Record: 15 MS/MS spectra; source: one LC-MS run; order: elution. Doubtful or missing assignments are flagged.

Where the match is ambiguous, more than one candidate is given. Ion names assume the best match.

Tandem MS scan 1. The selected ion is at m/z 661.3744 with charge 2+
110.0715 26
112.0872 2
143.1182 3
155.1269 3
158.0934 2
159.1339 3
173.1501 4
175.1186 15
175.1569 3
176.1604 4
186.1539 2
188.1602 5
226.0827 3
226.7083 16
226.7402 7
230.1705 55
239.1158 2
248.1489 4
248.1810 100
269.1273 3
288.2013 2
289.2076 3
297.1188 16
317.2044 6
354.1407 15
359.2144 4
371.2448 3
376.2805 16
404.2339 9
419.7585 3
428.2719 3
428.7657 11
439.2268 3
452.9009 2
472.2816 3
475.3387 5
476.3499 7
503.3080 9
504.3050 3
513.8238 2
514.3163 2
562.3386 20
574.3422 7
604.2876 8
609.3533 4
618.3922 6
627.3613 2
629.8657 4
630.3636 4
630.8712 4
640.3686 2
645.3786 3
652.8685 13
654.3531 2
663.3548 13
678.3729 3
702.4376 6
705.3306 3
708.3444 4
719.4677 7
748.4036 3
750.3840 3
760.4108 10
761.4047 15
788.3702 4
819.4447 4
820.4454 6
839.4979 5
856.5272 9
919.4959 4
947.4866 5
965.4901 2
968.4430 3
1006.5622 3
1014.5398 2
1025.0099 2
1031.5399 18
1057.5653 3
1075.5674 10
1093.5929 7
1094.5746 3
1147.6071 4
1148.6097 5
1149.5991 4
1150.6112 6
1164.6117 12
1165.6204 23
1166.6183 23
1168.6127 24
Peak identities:
mz,ion
230.17,cleaved tag
289.21,a1
317.20,b1
376.28,y1
404.23,b2
503.31,b3
504.31,b3 isotope
562.34,y3
574.34,b4
627.36,b5-H2O
645.38,b5
652.87,precursor-NH3(2+)
748.40,y5
760.41,b6
819.44,y6
Call: (tmt)-SSVAADGEK(tmt), probable

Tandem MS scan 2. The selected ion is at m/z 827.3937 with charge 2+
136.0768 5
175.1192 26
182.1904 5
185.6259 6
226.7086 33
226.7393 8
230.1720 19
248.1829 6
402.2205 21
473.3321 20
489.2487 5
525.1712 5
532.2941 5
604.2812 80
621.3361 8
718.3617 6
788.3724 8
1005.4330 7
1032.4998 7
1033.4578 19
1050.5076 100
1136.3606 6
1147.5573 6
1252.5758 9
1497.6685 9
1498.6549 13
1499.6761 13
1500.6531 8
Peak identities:
mz,ion
136.08,imm. Y
175.12,y1
230.17,cleaved tag
402.22,b2
489.25,b3
604.28,b4
621.34,y5
718.36,y6-NH3
788.37,b6
1032.50,y9-H2O
1033.46,b8
1050.51,y9
1252.58,y11
Call: (tmt)-GDSDPSMNPSYVR, likely

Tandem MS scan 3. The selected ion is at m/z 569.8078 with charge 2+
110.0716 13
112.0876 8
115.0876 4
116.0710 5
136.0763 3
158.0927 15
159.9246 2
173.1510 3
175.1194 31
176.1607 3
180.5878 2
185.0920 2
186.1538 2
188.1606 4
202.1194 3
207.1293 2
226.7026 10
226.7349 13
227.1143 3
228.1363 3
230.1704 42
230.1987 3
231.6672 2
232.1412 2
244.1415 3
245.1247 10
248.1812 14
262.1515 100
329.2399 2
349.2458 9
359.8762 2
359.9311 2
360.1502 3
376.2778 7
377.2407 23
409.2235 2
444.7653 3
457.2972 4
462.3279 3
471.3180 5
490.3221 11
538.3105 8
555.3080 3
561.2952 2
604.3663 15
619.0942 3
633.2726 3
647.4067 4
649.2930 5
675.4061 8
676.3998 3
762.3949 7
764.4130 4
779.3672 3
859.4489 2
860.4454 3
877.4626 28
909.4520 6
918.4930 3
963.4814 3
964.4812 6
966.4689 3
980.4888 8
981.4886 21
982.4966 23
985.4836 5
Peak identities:
mz,ion
112.09,imm. R-NH3
158.09,y1-NH3
175.12,y1
228.14,int IN
230.17,cleaved tag
244.14,y2-H2O
245.12,y2-NH3
262.15,y2
349.25,a1
360.15,y3-NH3
377.24,b1
462.33,a2
490.32,b2
561.30,precursor-NH3(2+)
604.37,b3
647.41,a4
649.29,y6
675.41,b4
676.40,b4 isotope
859.45,b6-H2O
860.45,b6-NH3
877.46,b6
964.48,b7
Call: (tmt)-FINASDSR, probable

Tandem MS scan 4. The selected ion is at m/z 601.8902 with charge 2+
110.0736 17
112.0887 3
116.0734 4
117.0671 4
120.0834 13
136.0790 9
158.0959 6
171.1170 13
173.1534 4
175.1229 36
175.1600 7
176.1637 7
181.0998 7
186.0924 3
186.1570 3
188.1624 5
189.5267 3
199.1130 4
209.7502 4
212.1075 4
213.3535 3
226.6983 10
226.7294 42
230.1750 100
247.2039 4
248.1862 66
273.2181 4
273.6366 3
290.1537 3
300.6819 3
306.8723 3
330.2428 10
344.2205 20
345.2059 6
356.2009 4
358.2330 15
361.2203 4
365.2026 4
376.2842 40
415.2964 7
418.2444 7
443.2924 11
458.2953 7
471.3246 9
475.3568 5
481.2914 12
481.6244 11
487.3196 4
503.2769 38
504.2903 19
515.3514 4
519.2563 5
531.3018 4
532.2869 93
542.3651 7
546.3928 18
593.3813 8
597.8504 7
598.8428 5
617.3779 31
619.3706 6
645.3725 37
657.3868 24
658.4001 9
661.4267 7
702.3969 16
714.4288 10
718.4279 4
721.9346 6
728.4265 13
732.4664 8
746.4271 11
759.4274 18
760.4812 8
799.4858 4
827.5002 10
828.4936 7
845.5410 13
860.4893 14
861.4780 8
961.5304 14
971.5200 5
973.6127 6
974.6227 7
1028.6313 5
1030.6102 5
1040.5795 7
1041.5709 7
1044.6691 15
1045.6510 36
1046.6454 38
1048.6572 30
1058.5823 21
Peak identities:
mz,ion
230.18,cleaved tag
344.22,b1
376.28,y1
415.30,a2
443.29,b2
475.36,y2
542.37,b3
546.39,y3
593.38,precursor-NH3(2+)
657.39,b4
658.40,b4 isotope
661.43,y4
728.43,b5
760.48,y5
827.50,b6
828.49,b6 isotope
Call: (tmt)-NVVDAVK(tmt), probable

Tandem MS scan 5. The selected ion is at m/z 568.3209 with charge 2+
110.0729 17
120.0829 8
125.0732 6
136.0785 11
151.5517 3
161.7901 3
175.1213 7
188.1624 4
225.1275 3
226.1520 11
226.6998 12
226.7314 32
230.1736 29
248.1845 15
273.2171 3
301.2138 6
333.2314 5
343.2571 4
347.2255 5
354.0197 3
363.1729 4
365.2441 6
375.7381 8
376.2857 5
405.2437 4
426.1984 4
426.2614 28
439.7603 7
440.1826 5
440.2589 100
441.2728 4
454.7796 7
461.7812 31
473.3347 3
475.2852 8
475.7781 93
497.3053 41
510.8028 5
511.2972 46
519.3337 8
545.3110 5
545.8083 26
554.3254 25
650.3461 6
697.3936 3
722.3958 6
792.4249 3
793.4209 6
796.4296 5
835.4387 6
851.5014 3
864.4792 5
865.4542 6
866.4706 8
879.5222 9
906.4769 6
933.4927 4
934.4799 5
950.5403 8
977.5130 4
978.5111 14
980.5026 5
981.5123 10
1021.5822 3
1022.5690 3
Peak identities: nothing assigned
Call: not identified

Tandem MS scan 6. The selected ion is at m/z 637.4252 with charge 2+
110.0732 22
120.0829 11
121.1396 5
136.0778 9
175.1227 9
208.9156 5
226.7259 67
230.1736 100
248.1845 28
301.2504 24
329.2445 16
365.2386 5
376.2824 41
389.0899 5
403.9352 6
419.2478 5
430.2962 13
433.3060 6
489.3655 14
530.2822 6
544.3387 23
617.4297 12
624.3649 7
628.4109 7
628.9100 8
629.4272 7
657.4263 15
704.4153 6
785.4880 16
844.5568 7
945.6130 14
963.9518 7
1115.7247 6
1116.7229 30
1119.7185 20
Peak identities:
mz,ion
230.17,cleaved tag
301.25,a1
329.24,b1
376.28,y1
430.30,b2
489.37,y2
544.34,b3
617.43,y3
628.91,precursor-NH3(2+)
629.43,a4
657.43,b4
785.49,b5
844.56,y5
945.61,y6
Call: (tmt)-VTNIQLK(tmt), probable

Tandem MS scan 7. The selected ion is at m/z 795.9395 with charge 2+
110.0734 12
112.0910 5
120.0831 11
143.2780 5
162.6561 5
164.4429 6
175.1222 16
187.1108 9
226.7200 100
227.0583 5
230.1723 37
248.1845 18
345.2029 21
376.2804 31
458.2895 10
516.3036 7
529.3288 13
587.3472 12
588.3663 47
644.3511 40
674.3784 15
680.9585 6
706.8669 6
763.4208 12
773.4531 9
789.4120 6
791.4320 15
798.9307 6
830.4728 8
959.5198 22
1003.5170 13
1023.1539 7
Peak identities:
mz,ion
120.08,imm. F
230.17,cleaved tag
345.20,b1
376.28,y1
458.29,b2
529.33,b3
588.37,y3
644.35,b4
791.43,b5
1003.52,b7
Call: (tmt)-DLADFPDPDK(tmt), probable

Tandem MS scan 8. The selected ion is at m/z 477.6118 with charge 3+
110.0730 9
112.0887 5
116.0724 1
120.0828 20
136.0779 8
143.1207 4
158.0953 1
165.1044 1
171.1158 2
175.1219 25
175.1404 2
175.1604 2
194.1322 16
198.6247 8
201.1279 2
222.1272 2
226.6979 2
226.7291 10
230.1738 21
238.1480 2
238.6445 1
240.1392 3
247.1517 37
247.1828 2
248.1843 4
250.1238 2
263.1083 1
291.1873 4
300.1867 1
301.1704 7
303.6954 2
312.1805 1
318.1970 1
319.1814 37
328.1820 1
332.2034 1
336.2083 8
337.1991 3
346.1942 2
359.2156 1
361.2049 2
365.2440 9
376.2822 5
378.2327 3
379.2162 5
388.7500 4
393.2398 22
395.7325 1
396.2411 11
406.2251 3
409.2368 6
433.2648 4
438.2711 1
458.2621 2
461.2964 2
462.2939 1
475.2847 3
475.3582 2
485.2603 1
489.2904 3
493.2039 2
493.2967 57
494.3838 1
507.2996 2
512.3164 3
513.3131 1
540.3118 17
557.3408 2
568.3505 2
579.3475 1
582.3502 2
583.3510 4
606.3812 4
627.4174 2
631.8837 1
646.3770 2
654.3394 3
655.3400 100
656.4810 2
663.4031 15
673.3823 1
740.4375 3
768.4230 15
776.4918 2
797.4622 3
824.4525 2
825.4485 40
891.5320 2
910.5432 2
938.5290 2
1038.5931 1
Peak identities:
mz,ion
120.08,imm. F
136.08,imm. Y
230.17,cleaved tag
332.20,y4(2+)
376.28,y1
388.75,y5(2+)
512.32,a2
513.31,a2 isotope
540.31,b2
646.38,y4-NH3
655.34,b3
663.40,y4
740.44,a4
768.42,b4
776.49,y5
891.53,y6
Call: (tmt)-FYDIATDK(tmt), unlikely

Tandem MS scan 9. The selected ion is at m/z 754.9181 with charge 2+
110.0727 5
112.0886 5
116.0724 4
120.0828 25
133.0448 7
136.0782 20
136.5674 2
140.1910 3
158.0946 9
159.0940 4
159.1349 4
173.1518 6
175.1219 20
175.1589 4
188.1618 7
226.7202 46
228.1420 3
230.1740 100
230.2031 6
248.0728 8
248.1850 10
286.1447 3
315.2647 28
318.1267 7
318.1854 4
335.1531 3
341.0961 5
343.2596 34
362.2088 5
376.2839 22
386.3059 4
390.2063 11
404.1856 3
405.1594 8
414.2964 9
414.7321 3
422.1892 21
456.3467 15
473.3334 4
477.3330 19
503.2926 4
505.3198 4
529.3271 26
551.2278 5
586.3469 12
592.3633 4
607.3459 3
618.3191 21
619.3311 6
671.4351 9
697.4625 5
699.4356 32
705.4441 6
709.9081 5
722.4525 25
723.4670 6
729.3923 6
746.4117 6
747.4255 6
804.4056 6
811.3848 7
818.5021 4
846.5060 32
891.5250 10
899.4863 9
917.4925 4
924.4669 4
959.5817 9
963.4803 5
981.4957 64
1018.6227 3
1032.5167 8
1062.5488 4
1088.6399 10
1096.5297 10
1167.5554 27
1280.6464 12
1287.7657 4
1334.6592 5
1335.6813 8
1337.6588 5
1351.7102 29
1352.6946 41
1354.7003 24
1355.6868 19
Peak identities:
mz,ion
133.04,imm. C(cam)
159.09,imm. W
230.17,cleaved tag
362.21,a1
376.28,y1
390.21,b1
477.33,y2
503.29,b2
592.36,y3
618.32,b3
619.33,b3 isotope
705.44,y4
746.41,precursor-NH3(2+)
804.41,b4
891.53,y5
899.49,b5-H2O
917.49,b5
1032.52,b6
Call: (tmt)-C(cam)LDWLDTK(tmt), probable
Likely co-fragmented peptide: (tmt)-LADGLFLESC(cam)R (2+, m/z 755.41): y1 175.12, y2 335.15, b2 414.30, y3 422.19, b3 529.33, y4 551.23, b4 586.35, b5 699.44, y6 811.38, b6 846.51, y7 924.47, b7 959.58, y8 981.50, b8 1088.64, y9 1096.53, y10 1167.56

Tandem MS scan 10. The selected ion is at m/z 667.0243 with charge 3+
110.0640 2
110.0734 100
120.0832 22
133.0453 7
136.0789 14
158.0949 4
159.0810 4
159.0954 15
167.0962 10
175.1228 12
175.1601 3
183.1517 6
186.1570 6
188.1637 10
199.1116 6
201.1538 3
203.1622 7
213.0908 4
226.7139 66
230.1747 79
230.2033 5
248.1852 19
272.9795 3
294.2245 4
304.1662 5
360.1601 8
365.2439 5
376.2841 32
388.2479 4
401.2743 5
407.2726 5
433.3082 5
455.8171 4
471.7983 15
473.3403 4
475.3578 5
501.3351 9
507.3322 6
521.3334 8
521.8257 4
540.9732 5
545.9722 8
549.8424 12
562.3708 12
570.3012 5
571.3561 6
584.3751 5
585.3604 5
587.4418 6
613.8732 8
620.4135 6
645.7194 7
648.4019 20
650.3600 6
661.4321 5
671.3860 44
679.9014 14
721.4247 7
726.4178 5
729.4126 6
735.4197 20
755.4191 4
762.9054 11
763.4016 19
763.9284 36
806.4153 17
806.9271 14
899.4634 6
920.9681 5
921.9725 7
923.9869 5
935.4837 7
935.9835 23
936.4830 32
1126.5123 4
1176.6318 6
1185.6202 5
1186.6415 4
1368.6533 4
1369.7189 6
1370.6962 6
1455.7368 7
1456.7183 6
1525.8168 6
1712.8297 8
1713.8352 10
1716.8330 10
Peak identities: nothing assigned
Call: unidentified

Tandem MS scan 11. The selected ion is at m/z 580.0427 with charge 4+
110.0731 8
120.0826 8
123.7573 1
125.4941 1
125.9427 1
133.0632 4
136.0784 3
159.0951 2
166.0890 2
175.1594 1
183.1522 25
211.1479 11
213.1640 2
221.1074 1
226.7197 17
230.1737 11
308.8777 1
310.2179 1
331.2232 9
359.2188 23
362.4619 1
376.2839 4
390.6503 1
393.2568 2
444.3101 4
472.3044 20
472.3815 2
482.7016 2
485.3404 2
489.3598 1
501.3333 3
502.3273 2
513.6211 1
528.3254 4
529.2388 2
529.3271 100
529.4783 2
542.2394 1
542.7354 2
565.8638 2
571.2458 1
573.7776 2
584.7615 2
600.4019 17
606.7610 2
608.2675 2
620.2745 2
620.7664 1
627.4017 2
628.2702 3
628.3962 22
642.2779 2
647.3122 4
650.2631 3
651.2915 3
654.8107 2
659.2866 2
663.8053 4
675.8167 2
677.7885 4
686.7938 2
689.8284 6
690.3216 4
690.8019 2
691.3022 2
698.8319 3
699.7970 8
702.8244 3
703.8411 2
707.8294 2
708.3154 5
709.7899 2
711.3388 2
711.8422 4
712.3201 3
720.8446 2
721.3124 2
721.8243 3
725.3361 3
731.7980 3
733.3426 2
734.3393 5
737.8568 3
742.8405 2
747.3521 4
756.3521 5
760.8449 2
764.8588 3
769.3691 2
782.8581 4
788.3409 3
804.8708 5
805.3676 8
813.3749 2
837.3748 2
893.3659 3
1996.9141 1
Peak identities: nothing assigned
Call: no reliable match

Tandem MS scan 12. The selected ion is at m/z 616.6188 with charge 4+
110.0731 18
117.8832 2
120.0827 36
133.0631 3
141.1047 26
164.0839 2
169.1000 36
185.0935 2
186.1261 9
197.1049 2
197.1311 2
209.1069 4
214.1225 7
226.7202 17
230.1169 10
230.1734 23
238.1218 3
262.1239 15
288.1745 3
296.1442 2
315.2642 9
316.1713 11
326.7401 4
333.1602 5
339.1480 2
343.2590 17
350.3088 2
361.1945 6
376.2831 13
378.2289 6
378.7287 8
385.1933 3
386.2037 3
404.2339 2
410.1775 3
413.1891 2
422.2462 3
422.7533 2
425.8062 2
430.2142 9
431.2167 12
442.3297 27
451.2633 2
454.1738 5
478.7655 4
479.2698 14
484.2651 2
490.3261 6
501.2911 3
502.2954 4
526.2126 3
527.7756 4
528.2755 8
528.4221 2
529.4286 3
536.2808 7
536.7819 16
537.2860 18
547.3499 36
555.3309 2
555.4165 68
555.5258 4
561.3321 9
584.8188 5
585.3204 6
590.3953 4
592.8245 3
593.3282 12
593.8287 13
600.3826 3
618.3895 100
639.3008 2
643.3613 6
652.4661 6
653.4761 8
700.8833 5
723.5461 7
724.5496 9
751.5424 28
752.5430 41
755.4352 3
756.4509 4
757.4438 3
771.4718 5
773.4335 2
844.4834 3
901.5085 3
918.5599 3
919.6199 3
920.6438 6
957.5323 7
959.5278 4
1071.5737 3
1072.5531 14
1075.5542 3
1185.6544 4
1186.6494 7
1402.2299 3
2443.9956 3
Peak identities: nothing assigned
Call: no peptide assigned

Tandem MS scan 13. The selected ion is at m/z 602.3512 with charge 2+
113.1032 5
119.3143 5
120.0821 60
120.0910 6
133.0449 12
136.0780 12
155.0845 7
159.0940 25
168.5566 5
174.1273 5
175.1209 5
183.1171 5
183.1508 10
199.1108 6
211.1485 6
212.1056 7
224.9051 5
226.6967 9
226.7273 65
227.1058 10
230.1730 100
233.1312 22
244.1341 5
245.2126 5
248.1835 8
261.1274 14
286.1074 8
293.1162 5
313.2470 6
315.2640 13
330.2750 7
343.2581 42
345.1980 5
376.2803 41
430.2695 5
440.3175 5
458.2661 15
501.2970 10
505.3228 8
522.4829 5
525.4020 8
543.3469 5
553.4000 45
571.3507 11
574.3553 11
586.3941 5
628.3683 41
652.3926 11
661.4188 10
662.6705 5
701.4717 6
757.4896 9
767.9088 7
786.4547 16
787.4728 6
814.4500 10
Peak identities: nothing assigned
Call: no confident match

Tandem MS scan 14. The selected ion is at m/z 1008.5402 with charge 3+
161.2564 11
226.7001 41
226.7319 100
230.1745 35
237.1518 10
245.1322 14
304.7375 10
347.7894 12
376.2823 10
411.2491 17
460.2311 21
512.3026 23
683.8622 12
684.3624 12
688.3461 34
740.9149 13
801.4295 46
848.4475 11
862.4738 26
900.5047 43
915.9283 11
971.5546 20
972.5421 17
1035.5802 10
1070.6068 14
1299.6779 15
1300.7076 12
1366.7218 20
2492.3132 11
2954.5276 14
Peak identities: nothing assigned
Call: not identified

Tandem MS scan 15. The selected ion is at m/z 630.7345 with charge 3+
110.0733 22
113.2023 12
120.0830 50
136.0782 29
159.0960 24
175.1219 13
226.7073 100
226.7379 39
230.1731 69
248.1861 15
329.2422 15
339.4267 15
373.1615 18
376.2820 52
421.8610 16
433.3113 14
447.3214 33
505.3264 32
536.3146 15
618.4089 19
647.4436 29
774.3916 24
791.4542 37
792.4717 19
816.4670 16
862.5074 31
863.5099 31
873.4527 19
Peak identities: nothing assigned
Call: no reliable match

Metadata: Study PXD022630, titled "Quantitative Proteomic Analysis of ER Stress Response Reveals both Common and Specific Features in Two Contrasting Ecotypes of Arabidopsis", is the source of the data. The biological source of the sample is Arabidopsis thaliana. Recorded for this sample: material: whole seedlings. Digest: trypsin. Fragmentation by HCD; spectra measured on Q Exactive.